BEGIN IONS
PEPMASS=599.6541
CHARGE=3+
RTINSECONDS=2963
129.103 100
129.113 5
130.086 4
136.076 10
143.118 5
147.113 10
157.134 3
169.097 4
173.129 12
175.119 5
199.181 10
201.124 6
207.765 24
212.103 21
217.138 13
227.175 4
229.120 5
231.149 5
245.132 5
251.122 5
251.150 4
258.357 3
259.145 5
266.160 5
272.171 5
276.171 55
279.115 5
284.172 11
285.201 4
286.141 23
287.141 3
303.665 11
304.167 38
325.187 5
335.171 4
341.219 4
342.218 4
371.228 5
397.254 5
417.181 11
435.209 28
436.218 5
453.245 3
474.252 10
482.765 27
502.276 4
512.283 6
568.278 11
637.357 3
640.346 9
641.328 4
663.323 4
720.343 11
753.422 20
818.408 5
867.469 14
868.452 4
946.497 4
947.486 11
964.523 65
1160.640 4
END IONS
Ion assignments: y(1) at 147.113, y(2) at 284.172, y(3) at 397.254, y(4) at 512.283, y(5) at 640.346, y(6) at 753.422, y(7) at 867.469, y(8) at 964.523, y(8)²⁺ at 482.765, b(2) at 304.167, b(3) at 435.209, b(5) at 663.323, b(6) at 720.343, y(1)-NH3 at 130.086, y(2)-H2O at 266.160, y(8)-NH3 at 947.486, y(8)-NH3²⁺ at 474.252, a(1) at 129.103, a(2) at 276.171, internal LD-CO at 201.124, internal PN at 212.103, internal ML-CO at 217.138, internal LD at 229.120, internal ML at 245.132, internal FM-CO at 251.122, internal LH at 251.150, internal FM at 279.115, internal LDG at 286.141, internal LPN at 325.187, internal MLDG at 417.181, internal PNLQ at 453.245, internal PNLQD at 568.278
Best candidate: [Carbamidomethyl]-VFMLDGLPNLQDLHK (medium, 75%)
Measured neutral mass: 1795.940 Da

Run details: The material is from Burkholderia sp. H5.7(2011). Recorded for this sample: strain: SRS-46; genome: SAMN08567954; material: cells; treatment: uranyl nitrate; dose: 1000 µM uranium; time: 1 day; medium: 4 M medium with 0.04% yeast extract. Proteolysis was carried out with trypsin. Source instrument: Q Exactive.